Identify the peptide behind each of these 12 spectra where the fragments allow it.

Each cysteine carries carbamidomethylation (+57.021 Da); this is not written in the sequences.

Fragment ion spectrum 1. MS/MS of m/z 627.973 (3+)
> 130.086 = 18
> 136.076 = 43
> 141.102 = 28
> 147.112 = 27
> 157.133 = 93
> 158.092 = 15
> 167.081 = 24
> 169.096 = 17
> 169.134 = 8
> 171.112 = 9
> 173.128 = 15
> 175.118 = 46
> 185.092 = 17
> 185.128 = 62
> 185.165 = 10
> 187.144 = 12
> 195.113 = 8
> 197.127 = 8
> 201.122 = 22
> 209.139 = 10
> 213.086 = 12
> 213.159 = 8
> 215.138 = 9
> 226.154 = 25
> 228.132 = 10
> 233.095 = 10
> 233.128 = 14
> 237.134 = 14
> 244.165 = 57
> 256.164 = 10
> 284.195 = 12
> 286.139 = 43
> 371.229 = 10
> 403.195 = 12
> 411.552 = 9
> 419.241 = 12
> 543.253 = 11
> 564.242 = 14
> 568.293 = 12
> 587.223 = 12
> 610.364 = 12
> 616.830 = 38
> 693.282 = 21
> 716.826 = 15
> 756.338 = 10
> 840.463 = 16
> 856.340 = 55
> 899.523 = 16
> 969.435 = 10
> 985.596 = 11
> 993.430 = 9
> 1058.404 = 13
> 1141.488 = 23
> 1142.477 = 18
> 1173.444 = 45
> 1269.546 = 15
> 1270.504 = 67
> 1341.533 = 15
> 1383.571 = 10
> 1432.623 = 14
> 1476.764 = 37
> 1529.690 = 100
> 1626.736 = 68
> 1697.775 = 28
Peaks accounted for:
y1 147.112
y2 244.165
y12 1432.623
y12^2 716.826
y13 1529.690
y14 1626.736
y15 1697.775
b2 185.128
b3 256.164
y1-17 130.086
y2-18 226.154
y4-17^2 228.132
y13-18^2 756.338
a2 157.133
imm(Y) 136.076
Suggested sequence: AIAPPYSLCQTGEDLPK + a sodium ion in place of a proton (+21.982 Da) (site open), possible, 40%

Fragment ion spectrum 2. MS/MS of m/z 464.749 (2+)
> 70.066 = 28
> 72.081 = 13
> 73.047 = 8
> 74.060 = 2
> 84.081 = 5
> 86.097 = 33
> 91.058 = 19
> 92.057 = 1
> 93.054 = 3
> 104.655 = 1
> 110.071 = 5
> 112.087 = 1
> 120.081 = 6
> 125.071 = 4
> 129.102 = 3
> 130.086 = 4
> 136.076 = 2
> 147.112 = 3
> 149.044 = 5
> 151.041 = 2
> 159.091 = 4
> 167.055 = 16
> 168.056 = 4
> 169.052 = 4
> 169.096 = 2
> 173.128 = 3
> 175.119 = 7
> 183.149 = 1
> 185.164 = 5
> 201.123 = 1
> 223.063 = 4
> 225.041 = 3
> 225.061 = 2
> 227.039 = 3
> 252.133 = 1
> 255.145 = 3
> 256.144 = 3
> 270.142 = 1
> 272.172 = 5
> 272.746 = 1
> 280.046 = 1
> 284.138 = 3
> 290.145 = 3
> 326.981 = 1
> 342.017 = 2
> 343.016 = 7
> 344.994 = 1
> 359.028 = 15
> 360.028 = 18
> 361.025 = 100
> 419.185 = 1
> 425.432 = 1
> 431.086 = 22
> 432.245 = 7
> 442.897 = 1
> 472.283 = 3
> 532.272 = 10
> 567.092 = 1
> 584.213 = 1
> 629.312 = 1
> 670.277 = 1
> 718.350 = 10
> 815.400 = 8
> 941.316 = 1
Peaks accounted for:
y1 175.119
y2 290.145
y3 419.185
y4 532.272
y5 718.350
y6 815.400
a2 183.149
imm(P) 70.066
imm(L/I) 86.097
imm(R-17) 112.087
imm(W) 159.091
Suggested sequence: IPWLEDR, probable, 95%
Share of listed intensity explained: 24%
Cleavages seen: 6 of 6

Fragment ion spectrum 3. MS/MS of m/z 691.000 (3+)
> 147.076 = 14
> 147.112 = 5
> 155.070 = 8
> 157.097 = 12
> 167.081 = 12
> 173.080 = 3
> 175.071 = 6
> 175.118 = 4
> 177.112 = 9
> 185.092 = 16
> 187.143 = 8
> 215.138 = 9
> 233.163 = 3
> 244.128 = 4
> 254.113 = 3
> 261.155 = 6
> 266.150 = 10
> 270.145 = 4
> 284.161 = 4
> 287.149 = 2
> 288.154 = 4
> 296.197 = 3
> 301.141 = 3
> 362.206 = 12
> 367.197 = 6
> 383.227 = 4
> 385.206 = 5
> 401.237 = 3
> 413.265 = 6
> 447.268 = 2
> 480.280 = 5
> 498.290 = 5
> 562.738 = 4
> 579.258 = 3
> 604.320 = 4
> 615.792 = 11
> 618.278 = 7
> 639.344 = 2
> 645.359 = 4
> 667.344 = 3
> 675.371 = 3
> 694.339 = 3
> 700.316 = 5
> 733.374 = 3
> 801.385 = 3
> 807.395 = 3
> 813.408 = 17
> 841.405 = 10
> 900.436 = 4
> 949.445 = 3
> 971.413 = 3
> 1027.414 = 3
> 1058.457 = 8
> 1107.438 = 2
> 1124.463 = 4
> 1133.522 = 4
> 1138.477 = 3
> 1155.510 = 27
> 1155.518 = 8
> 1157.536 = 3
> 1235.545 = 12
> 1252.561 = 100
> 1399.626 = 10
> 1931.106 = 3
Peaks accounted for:
y1 147.112
y2 261.155
y3 362.206
y5 604.320
y6 733.374
y8 971.413
y9 1058.457
y10 1155.510
y11 1252.561
y12 1399.626
y12^2 700.316
y14^2 807.395
y16^2 900.436
b2 175.071
y10-17 1138.477
y11-17 1235.545
y11-17^2 618.278
b3-18 254.113
a2 147.076
a3 244.128
int(SP-28) 157.097
int(SP-18) 167.081
int(SP) 185.092
int(TL-28) 187.143
int(TL) 215.138
int(PSV-18) 266.150
int(SVT-18) 270.145
int(PSV) 284.161
int(SVT) 288.154
int(PSVT) 385.206
int(SVTL) 401.237
int(PSVTL) 498.290
int(PSVTLF) 645.359
Suggested sequence: SSPSVTLFPPSSEELETNK with a sodium ion in place of a proton (+21.982 Da) (unlocalised), probable, 90%

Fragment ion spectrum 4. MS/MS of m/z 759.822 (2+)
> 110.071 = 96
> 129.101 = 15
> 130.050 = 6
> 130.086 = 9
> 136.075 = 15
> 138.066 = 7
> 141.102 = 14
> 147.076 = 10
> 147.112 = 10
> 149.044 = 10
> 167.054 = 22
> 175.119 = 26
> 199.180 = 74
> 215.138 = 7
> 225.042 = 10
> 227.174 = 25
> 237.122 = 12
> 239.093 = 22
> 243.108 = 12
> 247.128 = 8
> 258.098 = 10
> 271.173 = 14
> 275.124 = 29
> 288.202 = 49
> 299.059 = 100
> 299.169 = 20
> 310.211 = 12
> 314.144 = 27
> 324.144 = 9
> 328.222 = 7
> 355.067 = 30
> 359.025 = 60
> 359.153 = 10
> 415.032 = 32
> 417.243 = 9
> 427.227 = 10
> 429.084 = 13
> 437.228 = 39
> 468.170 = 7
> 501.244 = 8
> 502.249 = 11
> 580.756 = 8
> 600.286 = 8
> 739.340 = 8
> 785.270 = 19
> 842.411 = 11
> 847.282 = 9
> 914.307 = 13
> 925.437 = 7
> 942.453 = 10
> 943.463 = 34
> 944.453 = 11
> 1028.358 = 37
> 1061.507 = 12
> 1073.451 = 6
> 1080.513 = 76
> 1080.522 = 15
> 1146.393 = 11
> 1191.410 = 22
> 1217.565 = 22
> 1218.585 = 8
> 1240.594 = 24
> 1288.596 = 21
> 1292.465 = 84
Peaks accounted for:
y1 147.076
y3 359.153
y7 785.270
y8 914.307
y9 1028.358
y10 1191.410
y11 1292.465
b2 227.174
b3 328.222
b9 1073.451
y1-17 130.050
b3-18 310.211
a2 199.180
imm(Y) 136.075
Suggested sequence: IITYNEAMDSPDQ plus a sodium ion in place of a proton (+21.982 Da), site not determined, probable, 90%
Species: Rattus norvegicus

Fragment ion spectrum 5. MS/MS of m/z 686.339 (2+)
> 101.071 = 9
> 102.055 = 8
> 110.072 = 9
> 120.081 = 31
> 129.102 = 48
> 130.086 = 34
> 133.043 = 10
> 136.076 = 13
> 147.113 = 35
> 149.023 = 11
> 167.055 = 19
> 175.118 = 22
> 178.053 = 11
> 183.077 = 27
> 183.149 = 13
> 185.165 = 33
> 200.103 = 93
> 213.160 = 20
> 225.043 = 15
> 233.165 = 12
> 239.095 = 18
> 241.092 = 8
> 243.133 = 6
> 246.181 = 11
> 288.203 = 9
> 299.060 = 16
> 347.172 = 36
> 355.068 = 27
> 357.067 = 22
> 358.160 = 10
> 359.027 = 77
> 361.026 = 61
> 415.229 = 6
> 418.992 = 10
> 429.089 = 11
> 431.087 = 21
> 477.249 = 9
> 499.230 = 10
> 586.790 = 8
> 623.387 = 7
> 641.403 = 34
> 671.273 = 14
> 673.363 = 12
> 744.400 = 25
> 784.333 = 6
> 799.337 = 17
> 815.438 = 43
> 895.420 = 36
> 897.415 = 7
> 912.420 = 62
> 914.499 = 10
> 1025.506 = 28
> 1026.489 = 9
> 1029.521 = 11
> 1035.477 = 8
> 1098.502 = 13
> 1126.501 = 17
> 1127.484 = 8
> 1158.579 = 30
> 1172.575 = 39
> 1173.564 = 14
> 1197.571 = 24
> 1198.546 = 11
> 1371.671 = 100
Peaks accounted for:
y1 147.113
y2 246.181
y4 477.249
y6 671.273
y7 799.337
y8 912.420
y9 1025.506
y10 1172.575
y10^2 586.790
b2 200.103
b3 347.172
b8 895.420
b10 1126.501
y1-18 129.102
y1-17 130.086
b2-17 183.077
a10 1098.502
precursor 1371.671
imm(Q) 101.071
imm(F) 120.081
imm(C(cam)) 133.043
Suggested sequence: AQFILQGDACVK and a sodium ion in place of a proton (+21.982 Da), position not fixed by the fragments, probable, 90%
Species: Bos taurus

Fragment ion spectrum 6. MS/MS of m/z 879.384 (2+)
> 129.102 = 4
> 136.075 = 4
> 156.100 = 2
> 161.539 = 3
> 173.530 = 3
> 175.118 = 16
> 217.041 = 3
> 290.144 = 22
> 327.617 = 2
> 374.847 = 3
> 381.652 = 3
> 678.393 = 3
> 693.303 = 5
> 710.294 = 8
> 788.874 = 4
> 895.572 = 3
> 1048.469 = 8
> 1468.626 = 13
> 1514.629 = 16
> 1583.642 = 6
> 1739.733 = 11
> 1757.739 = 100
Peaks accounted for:
y1 175.118
y2 290.144
y9 1048.469
y13 1514.629
b6 710.294
b13 1468.626
b14 1583.642
Suggested sequence: KDELSDWSLAGEDDR plus a sodium ion in place of a proton (+21.982 Da), site not determined, possible, 40%

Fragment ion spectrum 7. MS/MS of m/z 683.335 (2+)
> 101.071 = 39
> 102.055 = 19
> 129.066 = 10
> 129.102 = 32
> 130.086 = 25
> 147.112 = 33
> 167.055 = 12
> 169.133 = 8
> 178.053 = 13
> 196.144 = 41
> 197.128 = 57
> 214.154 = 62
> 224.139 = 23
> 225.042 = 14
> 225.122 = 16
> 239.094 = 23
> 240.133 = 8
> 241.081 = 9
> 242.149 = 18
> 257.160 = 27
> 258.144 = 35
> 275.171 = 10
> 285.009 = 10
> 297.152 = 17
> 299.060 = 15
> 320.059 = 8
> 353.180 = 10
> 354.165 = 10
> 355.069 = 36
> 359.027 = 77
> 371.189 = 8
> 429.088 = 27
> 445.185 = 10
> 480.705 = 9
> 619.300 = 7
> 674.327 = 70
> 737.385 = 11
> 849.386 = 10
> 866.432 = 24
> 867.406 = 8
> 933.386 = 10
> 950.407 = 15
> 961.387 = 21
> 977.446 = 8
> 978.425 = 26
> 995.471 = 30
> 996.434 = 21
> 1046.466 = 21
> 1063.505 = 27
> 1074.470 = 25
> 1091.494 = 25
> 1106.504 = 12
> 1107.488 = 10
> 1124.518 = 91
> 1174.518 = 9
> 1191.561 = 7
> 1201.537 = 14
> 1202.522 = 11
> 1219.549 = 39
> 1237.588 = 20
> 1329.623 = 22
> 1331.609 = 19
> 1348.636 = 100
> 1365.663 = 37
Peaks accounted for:
y1 147.112
y2 275.171
y7 866.432
y8 995.471
y9 1124.518
y10 1237.588
y10^2 619.300
b2 242.149
b3 371.189
b8 978.425
b9 1091.494
b10 1219.549
y1-18 129.102
y1-17 130.086
y2-18 257.160
y2-17 258.144
y9-18 1106.504
y9-17 1107.488
b2-18 224.139
b2-17 225.122
b3-18 353.180
b3-17 354.165
b8-17 961.387
b9-17 1074.470
b10-18 1201.537
b10-17 1202.522
a1 101.071
a2 214.154
a9 1063.505
a10 1191.561
precursor-18^2 674.327
precursor 1365.663
imm(E) 102.055
Suggested sequence: QLEEEQQALQK with a sodium ion in place of a proton (+21.982 Da) (unlocalised), probable, 90%
Species: Rattus norvegicus

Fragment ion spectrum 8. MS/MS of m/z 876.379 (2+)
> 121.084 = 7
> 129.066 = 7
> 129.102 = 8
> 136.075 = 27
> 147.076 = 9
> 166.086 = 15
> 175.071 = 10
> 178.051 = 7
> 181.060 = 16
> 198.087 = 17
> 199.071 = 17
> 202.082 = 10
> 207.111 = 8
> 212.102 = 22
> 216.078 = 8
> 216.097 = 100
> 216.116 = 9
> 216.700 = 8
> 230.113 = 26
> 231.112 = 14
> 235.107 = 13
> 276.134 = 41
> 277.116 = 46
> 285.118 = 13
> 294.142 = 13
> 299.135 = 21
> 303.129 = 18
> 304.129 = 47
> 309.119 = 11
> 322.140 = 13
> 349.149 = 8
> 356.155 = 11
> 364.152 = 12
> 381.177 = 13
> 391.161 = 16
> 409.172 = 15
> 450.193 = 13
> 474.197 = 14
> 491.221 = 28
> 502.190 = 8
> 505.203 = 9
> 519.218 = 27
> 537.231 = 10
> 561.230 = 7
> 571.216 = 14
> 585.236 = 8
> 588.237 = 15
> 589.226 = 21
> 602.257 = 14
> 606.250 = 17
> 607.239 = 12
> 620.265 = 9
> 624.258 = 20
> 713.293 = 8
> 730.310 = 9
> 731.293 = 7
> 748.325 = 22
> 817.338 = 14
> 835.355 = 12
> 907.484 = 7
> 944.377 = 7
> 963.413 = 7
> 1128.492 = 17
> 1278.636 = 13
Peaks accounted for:
y1 166.086
y2 294.142
y3 381.177
y10 1128.492
b2 175.071
b3 322.140
b4 409.172
b6 624.258
b8 835.355
y2-18 276.134
y2-17 277.116
y3-17 364.152
y4-18 491.221
b3-18 304.129
b4-18 391.161
b5-18 505.203
b6-18 606.250
b6-17 607.239
b8-18 817.338
a2 147.076
int(SNT-18) 285.118
int(PNS) 299.135
int(SNT) 303.129
int(FSN) 349.149
int(PNSG) 356.155
int(PNSGY) 519.218
int(PNSGYT) 620.265
imm(Y) 136.075
Suggested sequence: SSFSNTPNSGYTQSQF, confident, 99%
Share of listed intensity explained: 50%
Cleavages seen: 8 of 15
Species: Rattus norvegicus

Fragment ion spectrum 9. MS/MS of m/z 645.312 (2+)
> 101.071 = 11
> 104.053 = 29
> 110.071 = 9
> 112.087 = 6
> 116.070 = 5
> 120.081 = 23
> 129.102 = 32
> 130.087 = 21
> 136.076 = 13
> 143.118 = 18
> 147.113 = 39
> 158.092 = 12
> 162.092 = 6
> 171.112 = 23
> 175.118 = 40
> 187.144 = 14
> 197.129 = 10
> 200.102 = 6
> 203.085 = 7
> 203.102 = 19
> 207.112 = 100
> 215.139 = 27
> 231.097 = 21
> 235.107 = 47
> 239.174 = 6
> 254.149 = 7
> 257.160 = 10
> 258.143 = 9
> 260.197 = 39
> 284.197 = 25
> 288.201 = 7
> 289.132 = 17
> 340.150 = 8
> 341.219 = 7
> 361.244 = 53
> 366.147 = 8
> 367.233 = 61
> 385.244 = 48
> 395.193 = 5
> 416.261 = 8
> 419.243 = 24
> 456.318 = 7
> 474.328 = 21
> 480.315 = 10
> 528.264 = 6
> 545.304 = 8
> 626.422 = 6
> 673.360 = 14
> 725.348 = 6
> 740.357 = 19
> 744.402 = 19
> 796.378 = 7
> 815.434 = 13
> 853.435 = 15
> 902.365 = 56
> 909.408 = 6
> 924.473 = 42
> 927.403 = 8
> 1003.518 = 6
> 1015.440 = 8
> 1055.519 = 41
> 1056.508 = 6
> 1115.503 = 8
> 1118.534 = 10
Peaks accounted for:
y1 147.113
y6 740.357
y7 853.435
y8 924.473
y9 1055.519
y9^2 528.264
b2 235.107
b3 366.147
b8 902.365
b9 1015.440
y1-18 129.102
y1-17 130.087
y2-18 257.160
y2-17 258.143
a2 207.112
imm(Q) 101.071
imm(M) 104.053
imm(F) 120.081
Suggested sequence: SFMALSQDIQK, carrying a sodium ion in place of a proton (+21.982 Da) at an undetermined site, probable, 90%

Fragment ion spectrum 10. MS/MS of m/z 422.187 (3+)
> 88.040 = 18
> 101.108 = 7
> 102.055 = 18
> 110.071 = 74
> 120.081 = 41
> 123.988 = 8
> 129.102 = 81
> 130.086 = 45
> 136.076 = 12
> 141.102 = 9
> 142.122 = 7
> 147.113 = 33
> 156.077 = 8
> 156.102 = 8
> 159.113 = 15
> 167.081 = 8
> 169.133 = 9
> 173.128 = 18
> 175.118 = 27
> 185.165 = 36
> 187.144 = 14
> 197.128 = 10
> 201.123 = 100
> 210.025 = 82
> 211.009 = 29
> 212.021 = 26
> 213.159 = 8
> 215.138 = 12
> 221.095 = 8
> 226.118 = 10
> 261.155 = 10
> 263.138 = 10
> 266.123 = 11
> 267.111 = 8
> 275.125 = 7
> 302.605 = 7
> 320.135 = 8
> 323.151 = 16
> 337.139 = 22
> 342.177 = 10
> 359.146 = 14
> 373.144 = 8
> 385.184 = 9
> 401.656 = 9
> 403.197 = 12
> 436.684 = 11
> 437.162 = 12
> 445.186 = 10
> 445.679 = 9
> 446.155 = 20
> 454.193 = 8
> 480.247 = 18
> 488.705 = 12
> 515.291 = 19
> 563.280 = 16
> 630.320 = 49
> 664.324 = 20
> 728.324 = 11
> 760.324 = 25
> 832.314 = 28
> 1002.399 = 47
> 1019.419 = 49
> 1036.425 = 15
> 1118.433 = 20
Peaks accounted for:
y1 147.113
y2 261.155
y9 1036.425
b5^2 302.605
b6^2 359.146
b7 832.314
b10 1118.433
y1-18 129.102
y1-17 130.086
y5-17^2 266.123
a1 88.040
a2 201.123
imm(K) 101.108
imm(H) 110.071
Suggested sequence: DLEAHIDTANK + a calcium ion in place of two protons (+37.947 Da) (site open), probable, 90%
Species: Rattus norvegicus

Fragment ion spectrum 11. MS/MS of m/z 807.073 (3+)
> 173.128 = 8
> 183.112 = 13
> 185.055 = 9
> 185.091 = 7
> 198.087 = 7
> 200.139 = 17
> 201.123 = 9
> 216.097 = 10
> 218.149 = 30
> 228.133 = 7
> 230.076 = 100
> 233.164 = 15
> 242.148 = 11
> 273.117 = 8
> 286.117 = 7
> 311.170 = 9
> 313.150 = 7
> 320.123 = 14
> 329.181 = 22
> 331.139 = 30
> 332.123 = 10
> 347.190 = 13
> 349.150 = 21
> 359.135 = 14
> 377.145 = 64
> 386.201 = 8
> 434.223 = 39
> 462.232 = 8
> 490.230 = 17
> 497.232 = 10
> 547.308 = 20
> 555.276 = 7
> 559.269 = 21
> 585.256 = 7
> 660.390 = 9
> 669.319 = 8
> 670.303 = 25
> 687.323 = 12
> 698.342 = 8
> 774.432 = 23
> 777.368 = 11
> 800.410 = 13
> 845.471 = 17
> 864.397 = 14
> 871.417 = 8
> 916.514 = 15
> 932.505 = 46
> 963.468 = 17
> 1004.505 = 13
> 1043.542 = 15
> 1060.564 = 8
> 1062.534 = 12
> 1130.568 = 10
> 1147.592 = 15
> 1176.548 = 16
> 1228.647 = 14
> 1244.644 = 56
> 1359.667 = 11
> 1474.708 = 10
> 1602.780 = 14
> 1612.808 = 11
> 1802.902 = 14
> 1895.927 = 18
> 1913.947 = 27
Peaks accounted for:
y8 932.505
y9 1060.564
b2 201.123
b14^2 800.410
y9-17 1043.542
b2-18 183.112
a2 173.128
Suggested sequence: TVTNNLEKNSQEQLLDAAHHR via the M+1 peak, unlikely, 30%; or TVTN(+0.98)NLEKNSQEQLLDAAHHR, unlikely, 10%; or TVTNNLEKN(+0.98)SQEQLLDAAHHR, unlikely, 10%; or TVTNN(+0.98)LEKNSQEQLLDAAHHR, unlikely, 10%

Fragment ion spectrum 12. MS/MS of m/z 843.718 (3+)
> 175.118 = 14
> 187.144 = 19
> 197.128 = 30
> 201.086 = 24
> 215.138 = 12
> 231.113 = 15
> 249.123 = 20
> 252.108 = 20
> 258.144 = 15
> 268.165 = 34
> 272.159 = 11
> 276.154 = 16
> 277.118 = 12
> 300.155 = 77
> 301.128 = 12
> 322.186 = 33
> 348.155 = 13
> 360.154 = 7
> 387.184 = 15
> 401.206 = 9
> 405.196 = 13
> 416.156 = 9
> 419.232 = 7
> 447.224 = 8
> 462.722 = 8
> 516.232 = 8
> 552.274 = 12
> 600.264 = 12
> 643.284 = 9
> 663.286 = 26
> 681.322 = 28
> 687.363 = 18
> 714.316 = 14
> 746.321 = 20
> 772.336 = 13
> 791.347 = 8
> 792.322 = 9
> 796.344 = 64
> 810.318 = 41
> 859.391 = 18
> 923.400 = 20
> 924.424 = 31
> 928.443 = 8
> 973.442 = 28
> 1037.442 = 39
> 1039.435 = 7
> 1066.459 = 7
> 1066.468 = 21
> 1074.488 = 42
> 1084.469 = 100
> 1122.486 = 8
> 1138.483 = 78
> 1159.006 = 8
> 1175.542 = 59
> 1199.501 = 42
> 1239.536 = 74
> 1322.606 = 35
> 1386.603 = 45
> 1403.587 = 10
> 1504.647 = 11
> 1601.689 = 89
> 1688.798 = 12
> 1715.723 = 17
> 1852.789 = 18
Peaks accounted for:
y1 175.118
y2 322.186
y4 552.274
y5 681.322
y6 796.344
y7 924.424
y7^2 462.722
y8 1084.469
y9 1199.501
y11 1403.587
y12 1504.647
y13 1601.689
y14 1715.723
y15 1852.789
y18^2 1122.486
y19^3 772.336
b2 215.138
b8 928.443
y8-18 1066.459
b2-18 197.128
b3-18 268.165
a2 187.144
int(ALD) 300.155
int(DYH) 416.156
Suggested sequence: LTALDYHNPTGFN(+0.98)CKDETEFR, confident, 99%
Share of listed intensity explained: 44%
Cleavages seen: 15 of 20

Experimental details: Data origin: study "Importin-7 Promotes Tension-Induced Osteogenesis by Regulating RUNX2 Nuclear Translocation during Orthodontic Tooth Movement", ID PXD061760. The analysed material came from Rattus norvegicus. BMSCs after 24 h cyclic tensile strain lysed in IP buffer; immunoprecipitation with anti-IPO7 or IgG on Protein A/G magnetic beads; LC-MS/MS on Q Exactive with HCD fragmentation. The proteins were cleaved with trypsin. Source instrument: Q Exactive. Multiply charged fragments may be listed at their singly charged m/z, since the data were charge-deconvoluted.